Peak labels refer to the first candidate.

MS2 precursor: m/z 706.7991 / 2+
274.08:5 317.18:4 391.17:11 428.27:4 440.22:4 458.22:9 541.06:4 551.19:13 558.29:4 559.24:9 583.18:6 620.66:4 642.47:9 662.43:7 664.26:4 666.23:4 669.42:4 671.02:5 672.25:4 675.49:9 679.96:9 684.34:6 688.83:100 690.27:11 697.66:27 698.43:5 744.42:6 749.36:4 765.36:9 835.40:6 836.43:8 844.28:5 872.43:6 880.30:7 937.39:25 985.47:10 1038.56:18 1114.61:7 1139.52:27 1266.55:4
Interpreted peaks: 391.17 is y3, 551.19 is y4, 664.26 is y5, 765.36 is y6, 880.30 is y7, 937.39 is y8, 1038.56 is y9, 1139.52 is y10, 274.08 is b2, 749.36 is b7, 1266.55 is b11, 458.22 is b4-H2O, 844.28 is b8-H2O, 697.66 is prec-H2O++
Proposed sequence: [Carbamidomethyl]-DTTTGDTLC[Carbamidomethyl]DEK
Confidence: likely
Alternative assignments: D[Carbamidomethyl]TTTGDTLC[Carbamidomethyl]DEK, unlikely
The doubt is over which residue is modified.
Protein: Elongation factor G (fusA, P80868); Measured neutral mass: 1411.584 Da

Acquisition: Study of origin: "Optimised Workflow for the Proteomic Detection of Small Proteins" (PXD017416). The specimen is from Bacillus subtilis subsp. subtilis str. 168. Sample conditions: strain: 168 trp+; material: cells; extract: trypsin digest; method: LTQ Orbitrap Elite, CID. The protein sample was treated with trypsin for digestion. The peptide ions were fragmented by CID. Fragment tolerance: 0.5 m/z.